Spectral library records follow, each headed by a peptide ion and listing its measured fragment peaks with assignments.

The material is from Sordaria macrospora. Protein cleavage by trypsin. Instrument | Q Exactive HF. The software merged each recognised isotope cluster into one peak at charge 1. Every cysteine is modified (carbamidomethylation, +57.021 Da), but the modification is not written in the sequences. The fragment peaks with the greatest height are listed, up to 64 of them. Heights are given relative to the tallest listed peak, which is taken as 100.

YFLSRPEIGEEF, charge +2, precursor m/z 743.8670
110.07=5.6
120.08=29.7 F immonium
129.10=7.1
136.08=38.0 Y immonium
143.12=10.6
144.08=4.6
147.11=5.5
159.08=4.8
166.09=14.7 y1
171.11=20.2
175.12=9.2
185.13=4.7
186.12=4.1
187.07=8.0
201.12=5.0
214.12=4.8
231.11=6.1
239.18=5.4
240.13=4.6
253.09=13.6
254.15=5.8
272.16=5.3
277.12=25.0 y2-H2O
279.13=34.2
283.14=48.7 a2
284.20=14.2
298.18=4.7
311.14=19.8 b2
400.16=4.3
411.30=6.9
485.25=4.6
552.29=4.4
570.30=8.0
635.32=5.1
667.36=9.0 b5
685.33=7.0
734.40=4.6
768.38=6.2
832.36=4.2
846.46=10.9
869.42=9.8
882.47=6.7
893.45=13.4 b7
917.50=8.7
933.42=10.9
982.50=7.9
993.54=6.9
1011.52=9.2
1018.54=5.9
1046.50=6.6
1053.54=6.5
1063.52=16.6
1086.59=7.3
1117.54=4.8
1132.59=6.2
1140.57=11.3
1164.61=8.0 a10
1176.59=24.9 y10
1192.60=18.0 b10
1204.58=9.4
1233.67=4.8
1321.65=6.8 b11
1323.66=5.7 y11
1485.86=100.0
Certainty: 0.99